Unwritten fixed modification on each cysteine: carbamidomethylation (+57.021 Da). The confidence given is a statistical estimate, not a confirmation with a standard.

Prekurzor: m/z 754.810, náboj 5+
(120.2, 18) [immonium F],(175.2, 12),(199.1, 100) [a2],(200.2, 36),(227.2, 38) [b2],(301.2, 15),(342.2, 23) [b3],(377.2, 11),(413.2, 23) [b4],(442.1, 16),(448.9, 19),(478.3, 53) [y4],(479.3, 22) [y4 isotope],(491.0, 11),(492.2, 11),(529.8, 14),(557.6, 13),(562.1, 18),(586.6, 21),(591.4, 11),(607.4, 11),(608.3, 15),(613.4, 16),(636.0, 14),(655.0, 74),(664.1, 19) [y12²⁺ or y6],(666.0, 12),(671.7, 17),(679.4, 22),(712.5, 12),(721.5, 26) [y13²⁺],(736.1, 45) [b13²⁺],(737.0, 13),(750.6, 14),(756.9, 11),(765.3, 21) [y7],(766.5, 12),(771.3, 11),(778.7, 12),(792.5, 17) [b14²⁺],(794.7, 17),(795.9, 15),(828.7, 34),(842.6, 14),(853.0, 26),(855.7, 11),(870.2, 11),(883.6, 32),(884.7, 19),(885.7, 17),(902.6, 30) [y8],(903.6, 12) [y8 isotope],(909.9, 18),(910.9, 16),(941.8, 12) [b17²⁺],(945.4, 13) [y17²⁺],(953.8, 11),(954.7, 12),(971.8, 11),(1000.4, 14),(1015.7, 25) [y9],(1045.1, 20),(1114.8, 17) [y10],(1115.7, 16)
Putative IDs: {"LIDAPPHNIKLEEIVAQANDFDLVVLHTSVPSFK": 0.99}
PTMs: none | Chemical formula: C173H273N43O51 | Share of listed intensity explained: 40% | Source protein: Hopanoid biosynthesis associated radical SAM protein HpnJ (hpnJ, A0A1S1P5S0) | Organism: Methylorubrum extorquens | Measured neutral mass: 3769.014 Da | Stretches of unproven order: P5-E13, V15-Q17, A18-F21, D22-V24, T28-V30, P31-K34

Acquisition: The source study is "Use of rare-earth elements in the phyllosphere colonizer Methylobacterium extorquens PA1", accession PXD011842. Sample: Methylorubrum extorquens PA1. Sample conditions: strain: PA1; material: bacterial cells. The proteins underwent trypsin digestion. Acquisition: HCD on Orbitrap Fusion. Fragment masses are of low resolution, good to about 0.5 m/z.